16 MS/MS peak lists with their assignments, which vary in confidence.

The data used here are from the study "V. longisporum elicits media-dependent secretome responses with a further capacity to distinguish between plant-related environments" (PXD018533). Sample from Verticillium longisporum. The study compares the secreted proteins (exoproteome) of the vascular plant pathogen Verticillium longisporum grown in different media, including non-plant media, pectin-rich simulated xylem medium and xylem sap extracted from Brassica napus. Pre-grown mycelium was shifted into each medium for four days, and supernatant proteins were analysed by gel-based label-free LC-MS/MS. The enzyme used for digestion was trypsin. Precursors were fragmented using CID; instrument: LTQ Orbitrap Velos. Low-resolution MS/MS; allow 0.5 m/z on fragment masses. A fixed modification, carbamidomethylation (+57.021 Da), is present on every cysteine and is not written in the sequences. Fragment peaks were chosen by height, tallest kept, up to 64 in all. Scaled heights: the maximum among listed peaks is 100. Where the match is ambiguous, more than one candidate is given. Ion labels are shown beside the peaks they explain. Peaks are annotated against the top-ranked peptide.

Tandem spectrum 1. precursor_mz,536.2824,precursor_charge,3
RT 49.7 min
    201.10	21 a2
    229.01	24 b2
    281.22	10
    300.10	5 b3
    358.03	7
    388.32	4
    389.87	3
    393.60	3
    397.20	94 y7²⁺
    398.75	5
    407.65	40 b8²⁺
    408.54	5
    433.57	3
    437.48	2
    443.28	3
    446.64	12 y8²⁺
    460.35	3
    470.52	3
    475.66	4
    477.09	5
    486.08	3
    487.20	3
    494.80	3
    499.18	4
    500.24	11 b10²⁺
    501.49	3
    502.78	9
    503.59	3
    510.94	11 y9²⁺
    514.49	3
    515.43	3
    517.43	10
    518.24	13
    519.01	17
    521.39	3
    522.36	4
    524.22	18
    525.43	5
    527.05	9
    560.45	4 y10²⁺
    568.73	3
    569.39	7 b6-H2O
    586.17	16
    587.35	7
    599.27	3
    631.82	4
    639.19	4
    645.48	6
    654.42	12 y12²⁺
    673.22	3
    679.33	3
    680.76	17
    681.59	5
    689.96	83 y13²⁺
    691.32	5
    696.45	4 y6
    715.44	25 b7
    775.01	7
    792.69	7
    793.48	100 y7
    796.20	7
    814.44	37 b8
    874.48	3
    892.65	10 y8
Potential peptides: {"DIASTVQVPSN[Deamidated]SLFK": "35%"}

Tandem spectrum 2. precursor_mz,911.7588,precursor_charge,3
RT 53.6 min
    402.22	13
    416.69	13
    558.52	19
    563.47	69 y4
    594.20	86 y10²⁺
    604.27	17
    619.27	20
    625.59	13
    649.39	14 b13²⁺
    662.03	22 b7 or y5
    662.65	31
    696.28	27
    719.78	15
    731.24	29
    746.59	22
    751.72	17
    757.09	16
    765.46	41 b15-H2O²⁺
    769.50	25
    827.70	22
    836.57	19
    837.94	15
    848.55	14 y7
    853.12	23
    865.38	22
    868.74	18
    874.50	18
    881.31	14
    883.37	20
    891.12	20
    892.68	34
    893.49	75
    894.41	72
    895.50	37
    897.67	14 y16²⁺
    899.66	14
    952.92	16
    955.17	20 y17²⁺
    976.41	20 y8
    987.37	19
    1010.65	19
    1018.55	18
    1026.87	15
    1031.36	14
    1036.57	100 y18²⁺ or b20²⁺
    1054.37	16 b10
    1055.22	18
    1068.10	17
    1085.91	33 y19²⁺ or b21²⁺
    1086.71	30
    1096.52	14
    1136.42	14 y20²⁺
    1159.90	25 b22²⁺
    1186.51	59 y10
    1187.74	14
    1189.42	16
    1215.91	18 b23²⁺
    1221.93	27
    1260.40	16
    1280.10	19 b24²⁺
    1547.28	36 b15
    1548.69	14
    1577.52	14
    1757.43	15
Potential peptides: {"TDGTSTVYDNN[Deamidated]GASYPIQDAVFLQR": "80%", "TDGTSTVYDN[Deamidated]NGASYPIQDAVFLQR": "10%"}

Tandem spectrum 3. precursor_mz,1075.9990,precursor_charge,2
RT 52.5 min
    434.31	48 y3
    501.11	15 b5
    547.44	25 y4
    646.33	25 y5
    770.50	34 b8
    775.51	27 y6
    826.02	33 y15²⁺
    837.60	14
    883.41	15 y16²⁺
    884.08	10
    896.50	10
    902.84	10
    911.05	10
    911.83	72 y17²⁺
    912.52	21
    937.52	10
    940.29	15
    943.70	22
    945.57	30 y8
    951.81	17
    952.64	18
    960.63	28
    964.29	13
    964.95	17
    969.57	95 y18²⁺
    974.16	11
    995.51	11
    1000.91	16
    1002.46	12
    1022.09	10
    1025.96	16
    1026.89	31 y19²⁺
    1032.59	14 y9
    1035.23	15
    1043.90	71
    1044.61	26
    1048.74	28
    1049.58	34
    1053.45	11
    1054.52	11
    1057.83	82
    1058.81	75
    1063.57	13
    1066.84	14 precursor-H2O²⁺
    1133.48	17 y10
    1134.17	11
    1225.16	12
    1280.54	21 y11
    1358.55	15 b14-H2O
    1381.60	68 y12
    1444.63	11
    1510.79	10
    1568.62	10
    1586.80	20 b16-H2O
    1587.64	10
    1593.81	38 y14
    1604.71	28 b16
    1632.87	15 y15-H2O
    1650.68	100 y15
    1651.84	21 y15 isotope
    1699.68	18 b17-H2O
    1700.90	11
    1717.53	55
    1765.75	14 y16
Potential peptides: {"VNN[Deamidated]GN[Deamidated]GPDTM[Oxidation]TSGLEVIWTK": "95%"}
Precursor error: -0.1 ppm

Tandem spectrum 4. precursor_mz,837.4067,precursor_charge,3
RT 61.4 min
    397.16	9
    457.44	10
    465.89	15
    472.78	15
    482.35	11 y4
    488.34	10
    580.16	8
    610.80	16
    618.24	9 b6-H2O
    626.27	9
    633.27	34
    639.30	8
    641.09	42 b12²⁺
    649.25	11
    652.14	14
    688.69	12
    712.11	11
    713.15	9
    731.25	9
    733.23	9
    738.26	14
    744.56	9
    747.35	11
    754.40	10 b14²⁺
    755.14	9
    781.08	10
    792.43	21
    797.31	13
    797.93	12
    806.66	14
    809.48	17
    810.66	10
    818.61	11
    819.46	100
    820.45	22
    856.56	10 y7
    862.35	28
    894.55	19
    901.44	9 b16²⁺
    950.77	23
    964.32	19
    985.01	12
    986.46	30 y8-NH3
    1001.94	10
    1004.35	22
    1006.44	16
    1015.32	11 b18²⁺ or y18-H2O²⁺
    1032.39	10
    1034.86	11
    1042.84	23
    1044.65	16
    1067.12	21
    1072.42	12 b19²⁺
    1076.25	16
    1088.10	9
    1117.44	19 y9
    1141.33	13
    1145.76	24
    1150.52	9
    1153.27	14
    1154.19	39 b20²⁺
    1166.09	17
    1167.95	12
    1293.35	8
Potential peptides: {"VVQHN[Deamidated]GCGTVNIINFFVQDYGK": "45%", "VVQHNGCGTVN[Deamidated]IINFFVQDYGK": "10%", "VVQ[Deamidated]HNGCGTVNIINFFVQDYGK": "5%"}

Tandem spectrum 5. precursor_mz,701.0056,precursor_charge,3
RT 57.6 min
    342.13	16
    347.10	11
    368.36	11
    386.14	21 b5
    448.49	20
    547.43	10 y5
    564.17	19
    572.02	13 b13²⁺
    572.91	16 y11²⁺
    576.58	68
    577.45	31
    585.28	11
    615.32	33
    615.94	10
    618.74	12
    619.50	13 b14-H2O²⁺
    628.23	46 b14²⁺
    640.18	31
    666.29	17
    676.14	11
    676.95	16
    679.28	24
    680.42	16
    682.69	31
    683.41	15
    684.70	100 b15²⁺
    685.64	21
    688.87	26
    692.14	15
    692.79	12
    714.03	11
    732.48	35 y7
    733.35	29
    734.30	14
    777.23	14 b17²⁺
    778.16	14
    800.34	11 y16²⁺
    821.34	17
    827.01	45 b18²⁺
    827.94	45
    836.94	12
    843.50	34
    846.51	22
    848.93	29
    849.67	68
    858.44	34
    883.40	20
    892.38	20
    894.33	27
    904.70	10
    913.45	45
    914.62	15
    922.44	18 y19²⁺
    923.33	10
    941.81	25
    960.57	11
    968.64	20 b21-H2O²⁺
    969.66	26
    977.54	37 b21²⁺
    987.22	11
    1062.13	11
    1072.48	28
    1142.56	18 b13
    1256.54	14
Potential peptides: {"DAAGADDPATADAIINAVETAK isolated at M+1": "70%", "DAAGADDPATADAIIN[Deamidated]AVETAK": "15%"}

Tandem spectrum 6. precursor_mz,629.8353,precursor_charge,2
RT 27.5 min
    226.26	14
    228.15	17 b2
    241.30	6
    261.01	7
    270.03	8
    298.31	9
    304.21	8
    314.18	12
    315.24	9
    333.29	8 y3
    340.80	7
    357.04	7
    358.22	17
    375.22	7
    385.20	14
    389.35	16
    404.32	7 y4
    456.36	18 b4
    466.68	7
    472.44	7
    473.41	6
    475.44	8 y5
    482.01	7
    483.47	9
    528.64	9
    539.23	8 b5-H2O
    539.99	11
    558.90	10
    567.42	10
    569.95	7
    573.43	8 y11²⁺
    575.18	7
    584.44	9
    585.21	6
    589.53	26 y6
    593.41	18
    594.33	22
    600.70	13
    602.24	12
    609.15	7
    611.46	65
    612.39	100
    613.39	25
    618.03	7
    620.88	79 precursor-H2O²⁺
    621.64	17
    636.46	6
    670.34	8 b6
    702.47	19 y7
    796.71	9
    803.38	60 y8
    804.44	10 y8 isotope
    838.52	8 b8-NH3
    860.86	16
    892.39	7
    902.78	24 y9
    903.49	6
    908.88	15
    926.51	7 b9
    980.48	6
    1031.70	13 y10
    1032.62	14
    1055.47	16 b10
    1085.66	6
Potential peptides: {"LNQ[Deamidated]VTLNAAEGK": "95%"}
Precursor error: -0.3 ppm

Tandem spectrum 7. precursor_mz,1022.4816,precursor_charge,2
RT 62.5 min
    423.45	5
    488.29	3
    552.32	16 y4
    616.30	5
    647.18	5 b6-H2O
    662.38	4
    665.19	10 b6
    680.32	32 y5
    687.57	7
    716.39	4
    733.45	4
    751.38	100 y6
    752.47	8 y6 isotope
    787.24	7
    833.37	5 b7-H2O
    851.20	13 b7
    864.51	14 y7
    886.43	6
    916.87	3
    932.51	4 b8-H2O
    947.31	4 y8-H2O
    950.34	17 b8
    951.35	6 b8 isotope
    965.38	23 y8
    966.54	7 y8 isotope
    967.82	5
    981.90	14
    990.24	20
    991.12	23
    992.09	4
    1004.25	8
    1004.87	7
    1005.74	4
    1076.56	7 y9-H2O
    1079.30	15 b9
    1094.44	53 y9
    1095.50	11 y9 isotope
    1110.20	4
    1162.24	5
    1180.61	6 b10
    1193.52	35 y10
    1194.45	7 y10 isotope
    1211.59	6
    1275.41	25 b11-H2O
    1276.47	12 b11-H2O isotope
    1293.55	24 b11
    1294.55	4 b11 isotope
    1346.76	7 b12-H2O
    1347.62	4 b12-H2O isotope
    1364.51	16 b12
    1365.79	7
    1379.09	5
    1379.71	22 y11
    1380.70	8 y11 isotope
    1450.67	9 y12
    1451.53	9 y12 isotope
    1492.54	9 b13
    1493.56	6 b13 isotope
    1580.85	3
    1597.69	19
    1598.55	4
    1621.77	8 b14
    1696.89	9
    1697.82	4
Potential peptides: {"MSLVM[Dioxidation]AWVETIAQEM[Oxidation]TR": "80%", "M[Dioxidation]SLVMAWVETIAQEM[Oxidation]TR": "5%"}

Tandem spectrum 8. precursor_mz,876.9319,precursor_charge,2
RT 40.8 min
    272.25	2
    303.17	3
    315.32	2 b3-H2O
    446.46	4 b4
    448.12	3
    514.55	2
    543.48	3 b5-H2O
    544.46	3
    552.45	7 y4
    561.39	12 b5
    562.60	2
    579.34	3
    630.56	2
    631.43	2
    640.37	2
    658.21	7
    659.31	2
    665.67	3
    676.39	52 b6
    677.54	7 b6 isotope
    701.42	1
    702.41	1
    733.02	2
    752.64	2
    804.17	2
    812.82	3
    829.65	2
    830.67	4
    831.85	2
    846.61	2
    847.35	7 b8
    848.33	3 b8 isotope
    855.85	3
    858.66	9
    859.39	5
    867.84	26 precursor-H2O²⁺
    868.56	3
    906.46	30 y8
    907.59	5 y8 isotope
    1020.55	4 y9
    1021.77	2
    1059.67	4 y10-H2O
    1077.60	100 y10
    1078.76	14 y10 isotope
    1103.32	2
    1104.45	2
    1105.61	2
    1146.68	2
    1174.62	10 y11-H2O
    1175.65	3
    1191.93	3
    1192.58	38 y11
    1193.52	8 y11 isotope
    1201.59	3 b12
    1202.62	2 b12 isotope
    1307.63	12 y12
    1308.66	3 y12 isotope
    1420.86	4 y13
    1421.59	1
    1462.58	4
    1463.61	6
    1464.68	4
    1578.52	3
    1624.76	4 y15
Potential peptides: {"KGFIDN[Deamidated]GNPGSITFER": "99%"}
Precursor error: +0.8 ppm

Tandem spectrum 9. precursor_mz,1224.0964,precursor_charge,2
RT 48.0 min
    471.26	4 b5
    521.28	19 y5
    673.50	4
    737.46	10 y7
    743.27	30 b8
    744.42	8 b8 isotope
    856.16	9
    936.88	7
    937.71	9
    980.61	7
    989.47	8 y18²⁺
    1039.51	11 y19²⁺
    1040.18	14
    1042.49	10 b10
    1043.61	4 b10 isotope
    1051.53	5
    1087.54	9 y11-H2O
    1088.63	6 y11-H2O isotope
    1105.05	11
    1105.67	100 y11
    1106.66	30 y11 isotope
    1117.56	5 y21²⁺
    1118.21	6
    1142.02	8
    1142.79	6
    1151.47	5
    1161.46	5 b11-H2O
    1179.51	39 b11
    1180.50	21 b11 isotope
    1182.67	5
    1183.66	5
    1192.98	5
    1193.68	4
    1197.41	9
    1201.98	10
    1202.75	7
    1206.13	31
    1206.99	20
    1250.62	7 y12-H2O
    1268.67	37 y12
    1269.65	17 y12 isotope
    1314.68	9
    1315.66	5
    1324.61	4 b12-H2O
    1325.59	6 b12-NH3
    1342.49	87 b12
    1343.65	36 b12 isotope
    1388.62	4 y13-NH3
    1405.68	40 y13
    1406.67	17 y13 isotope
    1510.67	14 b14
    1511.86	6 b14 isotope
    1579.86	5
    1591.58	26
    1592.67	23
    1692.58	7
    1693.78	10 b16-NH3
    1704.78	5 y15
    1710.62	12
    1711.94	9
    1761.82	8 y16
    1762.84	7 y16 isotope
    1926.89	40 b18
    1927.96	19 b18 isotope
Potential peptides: {"[Formyl]-NAGVTSQGLWHYPASITDTATTK": "85%"}
Precursor error: +0.7 ppm

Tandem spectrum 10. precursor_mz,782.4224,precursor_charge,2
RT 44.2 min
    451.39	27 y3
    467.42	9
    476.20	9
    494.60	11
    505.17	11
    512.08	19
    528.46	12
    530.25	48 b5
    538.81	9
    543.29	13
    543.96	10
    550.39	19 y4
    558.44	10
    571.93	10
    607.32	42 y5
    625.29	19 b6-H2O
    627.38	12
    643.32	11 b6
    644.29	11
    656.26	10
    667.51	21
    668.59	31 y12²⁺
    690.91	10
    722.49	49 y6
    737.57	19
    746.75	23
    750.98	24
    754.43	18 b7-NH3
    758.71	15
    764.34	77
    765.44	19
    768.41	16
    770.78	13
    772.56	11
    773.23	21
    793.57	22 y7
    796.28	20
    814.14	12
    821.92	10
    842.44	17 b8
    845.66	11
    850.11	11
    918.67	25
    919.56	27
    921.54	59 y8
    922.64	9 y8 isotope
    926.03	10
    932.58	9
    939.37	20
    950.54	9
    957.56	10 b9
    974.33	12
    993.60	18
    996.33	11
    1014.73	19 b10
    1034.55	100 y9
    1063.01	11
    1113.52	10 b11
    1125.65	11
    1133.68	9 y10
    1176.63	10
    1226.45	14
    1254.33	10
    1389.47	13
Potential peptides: {"IDTTVLQAN[Deamidated]GVLYR": "99%"}
Precursor error: -0.1 ppm

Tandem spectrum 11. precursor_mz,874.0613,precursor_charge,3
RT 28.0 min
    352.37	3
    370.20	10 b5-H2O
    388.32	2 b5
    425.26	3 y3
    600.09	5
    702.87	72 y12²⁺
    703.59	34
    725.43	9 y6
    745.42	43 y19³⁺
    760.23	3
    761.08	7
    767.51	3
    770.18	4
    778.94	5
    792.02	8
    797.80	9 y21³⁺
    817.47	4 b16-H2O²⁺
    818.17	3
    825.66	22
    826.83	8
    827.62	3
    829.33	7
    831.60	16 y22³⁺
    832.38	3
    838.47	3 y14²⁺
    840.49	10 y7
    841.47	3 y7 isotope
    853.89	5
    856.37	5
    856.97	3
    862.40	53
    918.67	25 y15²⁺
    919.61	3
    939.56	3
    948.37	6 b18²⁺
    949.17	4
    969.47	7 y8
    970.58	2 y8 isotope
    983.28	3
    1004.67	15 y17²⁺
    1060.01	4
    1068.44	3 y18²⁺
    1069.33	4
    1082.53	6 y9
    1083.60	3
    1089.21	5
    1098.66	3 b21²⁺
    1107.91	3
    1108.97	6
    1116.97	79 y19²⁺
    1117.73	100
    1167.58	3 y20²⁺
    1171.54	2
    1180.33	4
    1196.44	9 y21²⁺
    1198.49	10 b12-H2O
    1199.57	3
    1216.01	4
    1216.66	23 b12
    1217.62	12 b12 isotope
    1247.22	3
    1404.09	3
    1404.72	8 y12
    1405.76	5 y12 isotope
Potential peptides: {"GATGTPQGDCRDPPQLEN[Deamidated]SNVYSR": "95%"}
Precursor error: +0.0 ppm

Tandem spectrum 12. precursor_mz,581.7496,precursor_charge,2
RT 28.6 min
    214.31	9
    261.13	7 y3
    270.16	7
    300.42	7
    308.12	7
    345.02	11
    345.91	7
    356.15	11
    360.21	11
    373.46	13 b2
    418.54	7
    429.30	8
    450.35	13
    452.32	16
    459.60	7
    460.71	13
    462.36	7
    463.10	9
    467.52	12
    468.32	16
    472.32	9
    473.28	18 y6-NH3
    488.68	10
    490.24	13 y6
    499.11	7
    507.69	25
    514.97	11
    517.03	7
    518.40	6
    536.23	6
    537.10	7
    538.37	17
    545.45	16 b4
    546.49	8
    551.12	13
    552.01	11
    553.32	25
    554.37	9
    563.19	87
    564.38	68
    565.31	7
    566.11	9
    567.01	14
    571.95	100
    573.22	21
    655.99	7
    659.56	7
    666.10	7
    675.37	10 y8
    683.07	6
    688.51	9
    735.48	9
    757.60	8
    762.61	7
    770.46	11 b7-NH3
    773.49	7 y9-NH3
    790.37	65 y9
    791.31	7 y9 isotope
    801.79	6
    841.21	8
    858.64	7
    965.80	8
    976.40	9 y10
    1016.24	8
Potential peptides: {"WWDGQGGN[Deamidated]GGK": "98%"}
Precursor error: +0.6 ppm

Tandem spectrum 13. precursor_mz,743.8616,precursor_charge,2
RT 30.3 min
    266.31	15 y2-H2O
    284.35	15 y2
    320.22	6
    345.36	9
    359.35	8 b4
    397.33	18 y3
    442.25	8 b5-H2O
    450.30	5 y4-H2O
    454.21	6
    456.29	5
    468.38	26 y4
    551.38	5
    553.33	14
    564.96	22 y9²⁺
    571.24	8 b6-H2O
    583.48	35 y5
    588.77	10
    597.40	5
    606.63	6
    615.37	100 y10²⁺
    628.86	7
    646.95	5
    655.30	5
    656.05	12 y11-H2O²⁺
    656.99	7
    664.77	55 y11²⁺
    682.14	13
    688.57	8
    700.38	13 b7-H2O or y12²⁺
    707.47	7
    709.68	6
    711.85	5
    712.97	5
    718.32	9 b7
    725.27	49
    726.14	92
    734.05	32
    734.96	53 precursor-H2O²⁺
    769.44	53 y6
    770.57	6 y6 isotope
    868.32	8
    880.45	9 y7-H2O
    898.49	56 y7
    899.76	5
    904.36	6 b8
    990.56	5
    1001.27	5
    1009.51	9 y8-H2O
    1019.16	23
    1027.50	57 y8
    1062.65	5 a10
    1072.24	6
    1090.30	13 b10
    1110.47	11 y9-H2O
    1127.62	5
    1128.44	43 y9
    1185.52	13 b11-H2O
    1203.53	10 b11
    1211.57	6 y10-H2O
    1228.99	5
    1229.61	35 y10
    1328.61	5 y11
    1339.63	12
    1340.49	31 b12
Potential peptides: {"SAVTTEQ[Deamidated]WDAIHK": "99%"}
Precursor error: -0.9 ppm

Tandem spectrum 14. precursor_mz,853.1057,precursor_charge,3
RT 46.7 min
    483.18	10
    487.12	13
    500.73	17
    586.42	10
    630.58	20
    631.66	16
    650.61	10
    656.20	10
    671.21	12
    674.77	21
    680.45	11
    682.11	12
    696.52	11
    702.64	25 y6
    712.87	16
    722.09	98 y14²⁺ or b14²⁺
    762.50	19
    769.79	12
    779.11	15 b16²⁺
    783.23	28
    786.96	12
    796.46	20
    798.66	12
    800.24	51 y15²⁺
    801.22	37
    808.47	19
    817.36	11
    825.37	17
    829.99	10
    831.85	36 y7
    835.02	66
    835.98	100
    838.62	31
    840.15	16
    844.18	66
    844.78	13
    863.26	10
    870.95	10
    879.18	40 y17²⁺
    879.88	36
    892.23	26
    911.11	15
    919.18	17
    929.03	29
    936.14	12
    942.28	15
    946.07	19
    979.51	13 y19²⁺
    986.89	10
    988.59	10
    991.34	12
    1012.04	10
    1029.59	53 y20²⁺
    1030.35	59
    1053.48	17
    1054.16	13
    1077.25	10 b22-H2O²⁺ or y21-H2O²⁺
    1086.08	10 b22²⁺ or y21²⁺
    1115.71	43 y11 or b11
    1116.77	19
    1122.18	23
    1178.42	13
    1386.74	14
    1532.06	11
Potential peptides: {"SNNAITSIASRPDN[Deamidated]GGAVEAPFIVR": "90%"}
Precursor error: +0.8 ppm

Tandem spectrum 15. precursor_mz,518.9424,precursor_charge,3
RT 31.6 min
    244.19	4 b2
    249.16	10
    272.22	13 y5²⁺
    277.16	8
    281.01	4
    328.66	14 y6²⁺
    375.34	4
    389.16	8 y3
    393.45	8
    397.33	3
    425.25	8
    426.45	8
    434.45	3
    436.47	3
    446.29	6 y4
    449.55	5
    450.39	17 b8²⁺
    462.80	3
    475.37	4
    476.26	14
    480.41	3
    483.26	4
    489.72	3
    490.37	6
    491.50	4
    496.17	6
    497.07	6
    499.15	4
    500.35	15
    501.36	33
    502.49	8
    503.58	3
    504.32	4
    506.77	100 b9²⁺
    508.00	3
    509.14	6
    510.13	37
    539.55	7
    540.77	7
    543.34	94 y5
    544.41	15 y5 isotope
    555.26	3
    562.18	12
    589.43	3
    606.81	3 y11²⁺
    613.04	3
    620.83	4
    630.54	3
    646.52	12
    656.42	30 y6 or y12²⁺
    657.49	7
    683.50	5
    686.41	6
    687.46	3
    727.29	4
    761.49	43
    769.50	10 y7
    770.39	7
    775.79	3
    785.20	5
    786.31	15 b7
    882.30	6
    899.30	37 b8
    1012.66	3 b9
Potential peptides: {"NEVSQQ[Deamidated]VILPGNQK": "50%", "NEVSQ[Deamidated]QVILPGNQK": "45%"}

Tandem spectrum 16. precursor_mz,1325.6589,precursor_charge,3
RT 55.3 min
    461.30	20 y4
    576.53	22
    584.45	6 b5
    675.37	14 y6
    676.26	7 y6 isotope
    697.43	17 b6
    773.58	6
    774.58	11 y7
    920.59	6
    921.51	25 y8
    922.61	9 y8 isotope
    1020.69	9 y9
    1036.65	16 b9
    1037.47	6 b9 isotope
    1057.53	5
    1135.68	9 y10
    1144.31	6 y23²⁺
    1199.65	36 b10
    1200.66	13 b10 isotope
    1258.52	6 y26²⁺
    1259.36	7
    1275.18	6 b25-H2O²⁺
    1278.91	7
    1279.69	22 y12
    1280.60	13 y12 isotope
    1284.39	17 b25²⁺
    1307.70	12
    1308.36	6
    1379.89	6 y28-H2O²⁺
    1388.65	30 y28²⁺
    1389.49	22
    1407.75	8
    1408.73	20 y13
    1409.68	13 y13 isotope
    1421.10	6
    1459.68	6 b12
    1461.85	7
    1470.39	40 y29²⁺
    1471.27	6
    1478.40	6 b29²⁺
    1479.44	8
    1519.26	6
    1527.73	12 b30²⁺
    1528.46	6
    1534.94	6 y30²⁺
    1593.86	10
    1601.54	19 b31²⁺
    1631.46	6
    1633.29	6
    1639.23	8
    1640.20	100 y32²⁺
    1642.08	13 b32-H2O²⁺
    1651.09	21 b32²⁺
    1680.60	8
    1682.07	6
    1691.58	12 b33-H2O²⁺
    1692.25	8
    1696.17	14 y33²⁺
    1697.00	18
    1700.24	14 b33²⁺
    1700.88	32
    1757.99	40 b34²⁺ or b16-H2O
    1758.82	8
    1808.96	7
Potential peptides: {"LKNDILPLEYPYGTASTTGGSTSTVEGSDVFVVN[Deamidated]GQTR": "90%"}
Precursor error: +2.9 ppm